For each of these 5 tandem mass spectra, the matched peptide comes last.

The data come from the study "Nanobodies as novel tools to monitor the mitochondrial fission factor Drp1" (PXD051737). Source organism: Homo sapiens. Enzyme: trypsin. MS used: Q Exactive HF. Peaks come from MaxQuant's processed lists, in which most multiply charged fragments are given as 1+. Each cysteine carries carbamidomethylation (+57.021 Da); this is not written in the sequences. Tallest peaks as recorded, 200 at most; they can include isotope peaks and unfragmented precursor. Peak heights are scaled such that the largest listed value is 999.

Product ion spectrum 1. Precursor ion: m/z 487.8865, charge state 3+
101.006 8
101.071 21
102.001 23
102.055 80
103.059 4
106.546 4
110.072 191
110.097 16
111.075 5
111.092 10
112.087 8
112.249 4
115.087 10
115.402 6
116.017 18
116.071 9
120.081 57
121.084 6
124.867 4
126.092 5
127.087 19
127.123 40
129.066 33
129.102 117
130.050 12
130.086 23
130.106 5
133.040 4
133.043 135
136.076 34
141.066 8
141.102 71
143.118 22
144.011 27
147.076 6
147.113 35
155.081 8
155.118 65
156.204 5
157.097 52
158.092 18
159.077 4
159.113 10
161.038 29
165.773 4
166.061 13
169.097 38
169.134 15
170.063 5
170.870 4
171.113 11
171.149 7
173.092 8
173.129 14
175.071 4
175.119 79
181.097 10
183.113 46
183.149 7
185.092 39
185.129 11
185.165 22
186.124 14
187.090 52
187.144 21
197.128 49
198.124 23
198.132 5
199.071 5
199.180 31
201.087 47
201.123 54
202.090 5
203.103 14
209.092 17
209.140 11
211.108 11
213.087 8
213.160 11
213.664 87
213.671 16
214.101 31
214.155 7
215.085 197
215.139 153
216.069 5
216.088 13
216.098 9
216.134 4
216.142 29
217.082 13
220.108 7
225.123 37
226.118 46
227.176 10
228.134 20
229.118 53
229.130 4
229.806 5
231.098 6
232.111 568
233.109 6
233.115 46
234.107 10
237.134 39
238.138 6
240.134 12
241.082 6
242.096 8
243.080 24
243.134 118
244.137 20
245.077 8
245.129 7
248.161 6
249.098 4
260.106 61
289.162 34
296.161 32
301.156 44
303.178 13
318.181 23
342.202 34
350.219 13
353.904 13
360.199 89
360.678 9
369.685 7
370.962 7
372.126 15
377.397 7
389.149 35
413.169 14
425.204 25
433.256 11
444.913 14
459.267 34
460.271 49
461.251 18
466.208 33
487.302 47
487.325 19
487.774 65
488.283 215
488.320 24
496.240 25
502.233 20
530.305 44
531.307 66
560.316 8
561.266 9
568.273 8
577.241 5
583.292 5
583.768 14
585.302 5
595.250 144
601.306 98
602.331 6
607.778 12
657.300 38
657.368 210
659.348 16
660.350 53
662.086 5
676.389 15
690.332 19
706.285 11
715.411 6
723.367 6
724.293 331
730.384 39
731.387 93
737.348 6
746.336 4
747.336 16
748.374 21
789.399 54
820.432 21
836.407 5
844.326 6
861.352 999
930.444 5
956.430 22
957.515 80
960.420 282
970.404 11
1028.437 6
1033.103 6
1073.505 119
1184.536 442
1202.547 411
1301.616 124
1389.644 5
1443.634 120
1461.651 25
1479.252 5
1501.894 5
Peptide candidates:
- CVELVHEEM[+31.9898]QR [90%]
Theoretical neutral mass: 1460.6388 Da | Bonds covered: 10 of 10 | Organism: Homo sapiens | Precursor neutral mass: 1460.638 Da
Ion assignments: {"861.352": "y6", "232.111": "a2", "1184.536": "y9-H2O", "1202.547": "y9", "724.293": "y5", "960.420": "y7", "110.072": "immonium H", "215.139": "internal EL-CO", "595.250": "y4", "133.043": "a1", "1301.616": "y10", "1073.505": "y8", "243.134": "internal EL", "601.306": "b5", "102.055": "immonium E", "175.119": "y1", "260.106": "b2", "201.123": "internal VE-CO", "229.118": "internal VE", "233.115": "a2 M+1", "237.134": "internal VH", "225.123": "internal EL-H2O", "389.149": "b3", "342.202": "internal VEL", "466.208": "y3", "1461.651": "p", "425.204": "b7-H2O²⁺", "185.165": "internal LV-CO", "101.071": "immonium Q", "502.233": "b4", "244.137": "internal EL M+1", "158.092": "y1-NH3", "303.178": "y2", "350.219": "internal LVH", "706.285": "y5-H2O", "211.108": "internal VE-H2O", "209.140": "internal VH-CO", "213.160": "internal LV", "360.678": "b6-H2O²⁺", "242.096": "b2-H2O", "112.087": "immonium R-NH3", "369.685": "b6²⁺", "238.138": "internal VH M+1", "844.326": "y6-NH3", "111.075": "immonium H M+1", "577.241": "y4-H2O", "583.292": "b5-H2O", "103.059": "immonium E M+1"}

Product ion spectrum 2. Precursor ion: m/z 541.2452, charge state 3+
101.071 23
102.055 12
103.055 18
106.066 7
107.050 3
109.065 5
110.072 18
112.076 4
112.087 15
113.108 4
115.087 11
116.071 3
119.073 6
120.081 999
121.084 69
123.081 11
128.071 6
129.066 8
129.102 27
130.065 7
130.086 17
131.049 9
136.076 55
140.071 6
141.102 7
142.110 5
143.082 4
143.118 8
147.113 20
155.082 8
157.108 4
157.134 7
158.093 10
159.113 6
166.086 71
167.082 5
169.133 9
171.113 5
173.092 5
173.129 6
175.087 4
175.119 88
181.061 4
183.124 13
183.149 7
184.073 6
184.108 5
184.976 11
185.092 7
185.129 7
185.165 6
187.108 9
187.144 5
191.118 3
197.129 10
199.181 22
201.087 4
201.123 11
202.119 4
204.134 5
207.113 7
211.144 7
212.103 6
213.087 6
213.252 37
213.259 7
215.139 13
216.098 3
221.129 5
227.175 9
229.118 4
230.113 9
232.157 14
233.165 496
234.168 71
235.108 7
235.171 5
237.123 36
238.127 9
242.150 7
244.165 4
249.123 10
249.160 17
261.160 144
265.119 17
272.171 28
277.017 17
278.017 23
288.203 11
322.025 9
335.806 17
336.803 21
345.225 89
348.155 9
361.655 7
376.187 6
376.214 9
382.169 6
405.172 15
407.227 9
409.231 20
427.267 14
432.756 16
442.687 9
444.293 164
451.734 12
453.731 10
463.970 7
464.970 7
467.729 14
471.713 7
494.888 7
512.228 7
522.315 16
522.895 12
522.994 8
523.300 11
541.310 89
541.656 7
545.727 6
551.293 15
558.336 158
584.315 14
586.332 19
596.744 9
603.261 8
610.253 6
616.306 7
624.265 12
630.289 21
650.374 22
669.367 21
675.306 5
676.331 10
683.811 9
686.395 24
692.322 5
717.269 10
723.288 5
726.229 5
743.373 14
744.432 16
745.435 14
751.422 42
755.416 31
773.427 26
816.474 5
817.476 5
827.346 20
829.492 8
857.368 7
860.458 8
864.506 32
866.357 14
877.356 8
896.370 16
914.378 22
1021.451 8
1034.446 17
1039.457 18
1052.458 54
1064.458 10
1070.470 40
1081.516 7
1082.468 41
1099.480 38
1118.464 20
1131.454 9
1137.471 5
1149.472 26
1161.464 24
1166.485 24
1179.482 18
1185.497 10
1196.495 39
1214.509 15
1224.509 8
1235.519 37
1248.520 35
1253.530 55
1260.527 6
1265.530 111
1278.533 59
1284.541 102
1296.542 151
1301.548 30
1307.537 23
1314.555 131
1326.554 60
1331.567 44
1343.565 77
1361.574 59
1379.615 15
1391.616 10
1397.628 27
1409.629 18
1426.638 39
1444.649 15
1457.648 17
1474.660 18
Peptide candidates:
- FLFDSVSSQNVGLR with an iron(III) ion in place of three protons (+52.911 Da) (unlocalised) [90%]
Organism: Homo sapiens | Precursor neutral mass: 1620.714 Da
Ion assignments: {"120.081": "immonium F", "233.165": "a2", "444.293": "y4", "558.336": "y5", "261.160": "b2", "345.225": "y3", "175.119": "y1", "1343.565": "y12-H2O", "234.168": "a2 M+1", "121.084": "immonium F M+1", "1361.574": "y12", "1196.495": "y11-H2O", "755.416": "y7-H2O", "773.427": "y7", "686.395": "y6", "101.071": "immonium Q", "669.367": "y6-NH3", "1474.660": "y13", "112.087": "immonium R-NH3", "427.267": "y4-NH3", "288.203": "y2", "158.093": "y1-NH3", "187.108": "internal SV", "860.458": "y8", "143.118": "internal GL-CO", "159.113": "internal SV-CO", "235.171": "a2 M+2", "171.113": "internal GL", "157.108": "y1-H2O", "216.098": "internal SQ"}

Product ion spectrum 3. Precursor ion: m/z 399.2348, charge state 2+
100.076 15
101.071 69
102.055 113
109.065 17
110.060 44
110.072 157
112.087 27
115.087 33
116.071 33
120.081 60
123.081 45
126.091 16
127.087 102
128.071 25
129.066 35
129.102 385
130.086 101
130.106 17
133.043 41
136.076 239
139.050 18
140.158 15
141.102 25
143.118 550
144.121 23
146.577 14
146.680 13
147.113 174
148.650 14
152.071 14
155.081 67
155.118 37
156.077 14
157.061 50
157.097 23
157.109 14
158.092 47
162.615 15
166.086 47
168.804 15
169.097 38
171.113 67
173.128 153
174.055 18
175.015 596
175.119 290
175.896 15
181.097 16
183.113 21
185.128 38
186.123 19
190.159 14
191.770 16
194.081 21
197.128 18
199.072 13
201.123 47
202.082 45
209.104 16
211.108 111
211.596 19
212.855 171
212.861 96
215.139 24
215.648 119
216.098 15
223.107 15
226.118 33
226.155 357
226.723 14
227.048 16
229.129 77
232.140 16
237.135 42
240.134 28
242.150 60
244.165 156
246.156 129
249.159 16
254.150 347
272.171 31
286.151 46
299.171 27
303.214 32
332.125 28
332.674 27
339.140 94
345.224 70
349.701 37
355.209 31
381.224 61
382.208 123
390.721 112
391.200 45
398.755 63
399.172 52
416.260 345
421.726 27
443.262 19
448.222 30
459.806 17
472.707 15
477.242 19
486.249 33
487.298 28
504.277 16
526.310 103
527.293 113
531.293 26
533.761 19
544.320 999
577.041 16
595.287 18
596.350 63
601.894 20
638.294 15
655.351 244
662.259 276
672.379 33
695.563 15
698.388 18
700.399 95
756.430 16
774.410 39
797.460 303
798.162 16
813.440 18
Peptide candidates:
- [+26.0157]-VQQAVAR [90%]
Theoretical neutral mass: 796.4555 Da | Bonds covered: 6 of 6 | Organism: Homo sapiens | Precursor neutral mass: 796.455 Da
Ion assignments: {"544.320": "y5", "226.155": "a2", "254.150": "b2", "416.260": "y4", "797.460": "p", "175.119": "y1", "655.351": "y6-NH3", "246.156": "y2", "382.208": "b3", "527.293": "y5-NH3", "390.721": "p-NH3²⁺", "229.129": "y2-NH3", "345.224": "y3", "101.071": "immonium Q", "242.150": "internal AVA", "158.092": "y1-NH3", "672.379": "y6", "112.087": "immonium R-NH3", "299.171": "internal QAV", "126.091": "b1", "157.109": "y1-H2O"}

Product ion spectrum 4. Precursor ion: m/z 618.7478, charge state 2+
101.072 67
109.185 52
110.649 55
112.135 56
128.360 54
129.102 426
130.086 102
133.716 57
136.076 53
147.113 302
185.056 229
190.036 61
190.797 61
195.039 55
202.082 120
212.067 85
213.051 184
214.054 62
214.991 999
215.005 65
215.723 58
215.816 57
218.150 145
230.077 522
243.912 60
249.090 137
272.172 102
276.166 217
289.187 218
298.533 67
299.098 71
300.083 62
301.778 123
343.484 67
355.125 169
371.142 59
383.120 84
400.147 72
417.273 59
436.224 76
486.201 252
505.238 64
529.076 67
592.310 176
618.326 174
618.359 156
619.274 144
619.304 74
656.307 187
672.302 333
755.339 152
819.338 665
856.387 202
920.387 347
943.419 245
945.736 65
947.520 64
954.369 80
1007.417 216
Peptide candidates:
- DNSTM[+31.9898]GYM[+15.9949]AAK [90%]
Theoretical neutral mass: 1235.4798 Da | Bonds covered: 8 of 10 | Organism: Homo sapiens | Precursor neutral mass: 1235.481 Da
Ion assignments: {"819.338": "y7", "230.077": "b2", "129.102": "y1-H2O", "920.387": "y8", "147.113": "y1", "943.419": "y9-CH4SO", "289.187": "y3", "1007.417": "y9", "856.387": "y8-CH4SO", "656.307": "y6", "213.051": "b2-NH3", "592.310": "y6-CH4SO", "755.339": "y7-CH4SO", "218.150": "y2", "202.082": "a2", "130.086": "y1-NH3", "212.067": "b2-H2O", "436.224": "y4", "400.147": "b4-H2O", "299.098": "b3-H2O", "300.083": "b3-NH3", "214.054": "b2-NH3 M+1", "136.076": "immonium Y"}

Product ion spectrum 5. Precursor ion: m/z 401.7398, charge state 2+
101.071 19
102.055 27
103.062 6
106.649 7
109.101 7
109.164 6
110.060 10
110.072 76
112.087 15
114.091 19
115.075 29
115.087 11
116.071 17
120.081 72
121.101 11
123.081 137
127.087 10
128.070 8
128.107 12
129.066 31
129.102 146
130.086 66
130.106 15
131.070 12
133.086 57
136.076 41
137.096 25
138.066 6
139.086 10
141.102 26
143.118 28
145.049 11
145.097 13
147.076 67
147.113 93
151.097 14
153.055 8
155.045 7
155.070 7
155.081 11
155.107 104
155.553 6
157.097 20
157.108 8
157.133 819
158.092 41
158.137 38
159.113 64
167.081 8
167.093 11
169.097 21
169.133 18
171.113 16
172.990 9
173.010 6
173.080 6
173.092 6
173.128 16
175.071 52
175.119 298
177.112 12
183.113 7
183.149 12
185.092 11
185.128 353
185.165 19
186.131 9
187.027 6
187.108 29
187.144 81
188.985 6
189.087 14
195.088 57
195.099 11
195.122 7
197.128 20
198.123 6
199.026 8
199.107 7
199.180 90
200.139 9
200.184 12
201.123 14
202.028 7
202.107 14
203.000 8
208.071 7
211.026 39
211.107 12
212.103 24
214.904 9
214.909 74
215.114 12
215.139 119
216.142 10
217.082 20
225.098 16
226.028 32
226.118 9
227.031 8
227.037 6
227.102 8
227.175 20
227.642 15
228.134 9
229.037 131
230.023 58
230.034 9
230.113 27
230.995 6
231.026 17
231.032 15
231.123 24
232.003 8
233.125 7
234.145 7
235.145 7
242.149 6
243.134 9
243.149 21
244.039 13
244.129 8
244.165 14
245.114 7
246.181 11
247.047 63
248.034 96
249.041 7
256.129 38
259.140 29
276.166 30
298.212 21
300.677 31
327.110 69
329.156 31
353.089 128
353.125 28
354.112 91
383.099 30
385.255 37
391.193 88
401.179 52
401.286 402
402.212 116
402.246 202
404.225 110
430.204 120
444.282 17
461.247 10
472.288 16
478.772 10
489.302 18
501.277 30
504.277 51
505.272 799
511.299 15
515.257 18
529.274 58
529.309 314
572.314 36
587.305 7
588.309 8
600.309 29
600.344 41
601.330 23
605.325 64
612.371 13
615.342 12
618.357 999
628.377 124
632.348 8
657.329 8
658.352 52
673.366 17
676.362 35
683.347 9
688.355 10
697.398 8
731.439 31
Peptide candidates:
- ALITQTR [90%]
Theoretical neutral mass: 801.4709 Da | Bonds covered: 6 of 6 | Organism: Homo sapiens | Precursor neutral mass: 801.465 Da | Peptide ends: one end was not made by the enzyme
Ion assignments: {"618.357": "y5", "157.133": "a2", "505.272": "y4", "185.128": "b2", "175.119": "y1", "215.139": "internal IT", "404.225": "y3", "199.180": "internal LI-CO", "187.144": "internal IT-CO", "600.344": "y5-H2O", "158.092": "y1-NH3", "158.137": "a2 M+1", "300.677": "y5-H2O²⁺", "731.439": "y6", "276.166": "y2", "259.140": "y2-NH3", "230.113": "internal TQ", "212.103": "internal TQ-H2O", "601.330": "y5-NH3", "298.212": "b3", "197.128": "internal IT-H2O", "227.175": "internal LI", "101.071": "immonium Q", "112.087": "immonium R-NH3", "200.184": "internal LI-CO M+1", "216.142": "internal IT M+1", "186.131": "b2 M+1", "157.108": "y1-H2O"}